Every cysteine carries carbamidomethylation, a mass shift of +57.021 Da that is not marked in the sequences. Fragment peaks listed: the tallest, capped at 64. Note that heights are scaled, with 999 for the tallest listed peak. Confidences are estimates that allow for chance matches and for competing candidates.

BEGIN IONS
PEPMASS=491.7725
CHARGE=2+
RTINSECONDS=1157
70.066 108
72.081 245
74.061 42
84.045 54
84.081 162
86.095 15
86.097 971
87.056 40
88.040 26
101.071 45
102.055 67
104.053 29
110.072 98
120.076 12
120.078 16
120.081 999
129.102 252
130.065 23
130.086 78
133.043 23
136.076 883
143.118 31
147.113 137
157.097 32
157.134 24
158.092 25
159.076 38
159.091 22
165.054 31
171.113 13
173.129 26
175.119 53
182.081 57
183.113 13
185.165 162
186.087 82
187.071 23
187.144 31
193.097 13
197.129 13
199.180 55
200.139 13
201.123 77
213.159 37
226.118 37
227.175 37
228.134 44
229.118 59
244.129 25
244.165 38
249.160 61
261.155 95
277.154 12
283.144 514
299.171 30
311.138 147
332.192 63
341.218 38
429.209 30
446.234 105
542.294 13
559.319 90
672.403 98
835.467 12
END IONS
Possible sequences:
* FYIINANK (very high)
PTMs: none
Theoretical neutral mass: 981.5284 Da
Precursor error: +2.1 ppm
Bond coverage: 7 of 7
Observed mass: 981.530 Da
Matched peaks:
| m/z | ion |
|---|---|
| 84.081 | K-17 immonium |
| 86.097 | L/I immonium |
| 87.056 | N immonium |
| 120.081 | F immonium |
| 129.102 | y1-18 |
| 130.086 | y1-17 |
| 136.076 | Y immonium |
| 147.113 | y1 |
| 158.092 | internal-NA-28 |
| 186.087 | internal-NA |
| 199.180 | internal-II-28 |
| 200.139 | internal-IN-28 |
| 227.175 | internal-II |
| 228.134 | internal-IN |
| 244.129 | y2-17 |
| 249.160 | internal-YI-28 |
| 261.155 | y2 |
| 277.154 | internal-YI |
| 283.144 | a2 |
| 299.171 | internal-INA |
| 311.138 | b2 |
| 332.192 | y3 |
| 341.218 | internal-IIN |
| 429.209 | y4-17 |
| 446.234 | y4 |
| 542.294 | y5-17 |
| 559.319 | y5 |
| 672.403 | y6 |
| 835.467 | y7 |

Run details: The proteins were cleaved with trypsin. Recorded with HCD fragmentation (instrument: Q Exactive).